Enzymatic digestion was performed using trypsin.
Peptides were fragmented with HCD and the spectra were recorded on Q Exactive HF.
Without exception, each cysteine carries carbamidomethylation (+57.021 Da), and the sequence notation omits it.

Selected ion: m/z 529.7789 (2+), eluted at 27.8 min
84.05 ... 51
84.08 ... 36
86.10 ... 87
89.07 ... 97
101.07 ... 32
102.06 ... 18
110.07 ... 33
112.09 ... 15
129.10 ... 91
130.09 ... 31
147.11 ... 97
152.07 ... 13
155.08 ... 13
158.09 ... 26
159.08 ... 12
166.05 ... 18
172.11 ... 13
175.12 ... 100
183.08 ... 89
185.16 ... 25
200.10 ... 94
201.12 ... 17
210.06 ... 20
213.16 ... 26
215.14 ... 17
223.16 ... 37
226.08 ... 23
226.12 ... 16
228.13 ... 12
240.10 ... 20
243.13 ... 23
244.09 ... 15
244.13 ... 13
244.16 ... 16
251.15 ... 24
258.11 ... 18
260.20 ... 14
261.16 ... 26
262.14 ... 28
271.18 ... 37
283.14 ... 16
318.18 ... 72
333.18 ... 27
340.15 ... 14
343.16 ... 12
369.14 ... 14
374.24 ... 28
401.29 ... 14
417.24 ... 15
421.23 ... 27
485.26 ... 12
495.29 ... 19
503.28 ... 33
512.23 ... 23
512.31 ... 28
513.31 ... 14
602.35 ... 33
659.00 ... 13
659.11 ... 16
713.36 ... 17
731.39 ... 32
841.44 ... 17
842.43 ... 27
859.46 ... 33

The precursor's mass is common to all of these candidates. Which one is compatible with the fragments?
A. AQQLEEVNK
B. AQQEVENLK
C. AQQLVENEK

B, AQQEVENLK. Count the b and y ions that match: 5 for A, 8 for B and 4 for C.

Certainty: 0.99
Assignments: E-H2O immonium at 84.05, K-NH3 immonium at 84.08, L/I immonium at 86.10, Q immonium at 101.07, E immonium at 102.06, y1-H2O at 129.10, y1-NH3 at 130.09, y1 at 147.11, a2 at 172.11, b2-NH3 at 183.08, b2 at 200.10, y2 at 260.20, internal-VEN at 343.16, y3 at 374.24, y7-H2O(2+) at 421.23, y4 at 503.28, y5 at 602.35, y6 at 731.39, y7-H2O at 841.44, y7-NH3 at 842.43, y7 at 859.46